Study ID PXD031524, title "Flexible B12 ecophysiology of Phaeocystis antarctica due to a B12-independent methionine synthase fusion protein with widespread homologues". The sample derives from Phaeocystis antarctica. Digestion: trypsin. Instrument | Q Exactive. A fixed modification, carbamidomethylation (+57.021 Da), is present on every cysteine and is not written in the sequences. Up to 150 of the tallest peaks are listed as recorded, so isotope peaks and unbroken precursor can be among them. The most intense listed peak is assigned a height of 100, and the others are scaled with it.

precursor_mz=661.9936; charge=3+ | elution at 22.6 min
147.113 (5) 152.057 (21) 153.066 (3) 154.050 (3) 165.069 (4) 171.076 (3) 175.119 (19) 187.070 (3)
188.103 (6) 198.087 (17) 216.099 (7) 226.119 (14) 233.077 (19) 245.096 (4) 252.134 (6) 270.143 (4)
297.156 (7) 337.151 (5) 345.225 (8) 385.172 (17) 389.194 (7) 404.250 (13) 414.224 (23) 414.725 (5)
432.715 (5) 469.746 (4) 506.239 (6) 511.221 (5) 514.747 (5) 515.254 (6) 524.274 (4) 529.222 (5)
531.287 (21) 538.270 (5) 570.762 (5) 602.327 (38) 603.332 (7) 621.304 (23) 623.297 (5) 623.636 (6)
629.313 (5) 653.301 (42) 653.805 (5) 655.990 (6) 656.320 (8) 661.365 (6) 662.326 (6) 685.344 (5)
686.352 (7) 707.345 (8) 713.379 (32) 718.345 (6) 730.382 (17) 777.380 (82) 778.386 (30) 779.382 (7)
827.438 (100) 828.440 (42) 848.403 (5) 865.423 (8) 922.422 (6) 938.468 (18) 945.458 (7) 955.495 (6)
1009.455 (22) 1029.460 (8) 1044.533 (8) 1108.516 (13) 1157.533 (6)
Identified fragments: y1 at 175.119 | GE internal at 187.070 | QP internal at 226.119 | PQA internal at 297.156 | y3 at 345.225 | y8²⁺ at 414.224 | y8²⁺ iso1 at 414.725 | b8-H2O²⁺ at 432.715 | b9-H2O²⁺ at 506.239 | b4-NH3 at 511.221 | y5 at 531.287 | b10-NH3²⁺ at 570.762 | y6 at 602.327 | y6 iso1 at 603.332 | prec-H2O³⁺ at 655.990 | prec-NH3³⁺ at 656.320 | b6-NH3 at 707.345 | b13-H2O²⁺ at 718.345 | y7 at 730.382 | y8 at 827.438 | y8 iso1 at 828.440 | b8-NH3 at 865.423 | y9-NH3 at 938.468 | y9 at 955.495 | b10 at 1157.533
Proposed sequence: QQDRPVASM(ox)QPQAGEAVR
ID confidence: strong, 90%
Competing matches: none close
Formula: C80H134N28O29S | Intensity explained: 44% | Bond coverage: 7 of 17 | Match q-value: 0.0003